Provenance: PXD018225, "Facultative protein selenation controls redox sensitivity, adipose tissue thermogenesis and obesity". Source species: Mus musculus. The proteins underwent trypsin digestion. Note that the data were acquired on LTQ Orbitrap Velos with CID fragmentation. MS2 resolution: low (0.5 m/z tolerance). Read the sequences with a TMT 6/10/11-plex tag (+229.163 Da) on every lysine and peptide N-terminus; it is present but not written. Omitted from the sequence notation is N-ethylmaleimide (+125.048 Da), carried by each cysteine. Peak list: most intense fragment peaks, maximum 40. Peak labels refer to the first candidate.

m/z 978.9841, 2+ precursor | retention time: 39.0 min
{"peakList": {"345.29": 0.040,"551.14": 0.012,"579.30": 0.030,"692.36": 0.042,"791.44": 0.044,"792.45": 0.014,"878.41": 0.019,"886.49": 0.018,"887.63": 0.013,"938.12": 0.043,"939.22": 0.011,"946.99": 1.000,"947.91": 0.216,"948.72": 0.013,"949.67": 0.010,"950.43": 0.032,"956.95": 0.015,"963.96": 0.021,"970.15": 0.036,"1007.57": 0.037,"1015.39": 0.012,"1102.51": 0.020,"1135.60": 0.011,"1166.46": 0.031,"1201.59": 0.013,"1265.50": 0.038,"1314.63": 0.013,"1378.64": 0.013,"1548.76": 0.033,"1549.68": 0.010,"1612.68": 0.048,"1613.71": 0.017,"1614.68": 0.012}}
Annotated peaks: 579.30 b3 | 692.36 b4 | 791.44 b5 | 792.45 b5 isotope | 950.43 y9 | 970.15 parent-H2O++ | 1007.57 b7 | 1135.60 b9 | 1166.46 y11 | 1265.50 y12
Leading candidate: DSFIVSEGANTM[Oxidation]DIGR (very strong)
Elemental formula: C79[13C]4H134N21[15N]O30S | Calculated mass: 1955.9461 Da | Explained intensity: 16% | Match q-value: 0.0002 | Source protein: 2-hydroxyacyl-CoA lyase 1 (Hacl1, Q9QXE0) | Residues: 394-409 | Organism: Mus musculus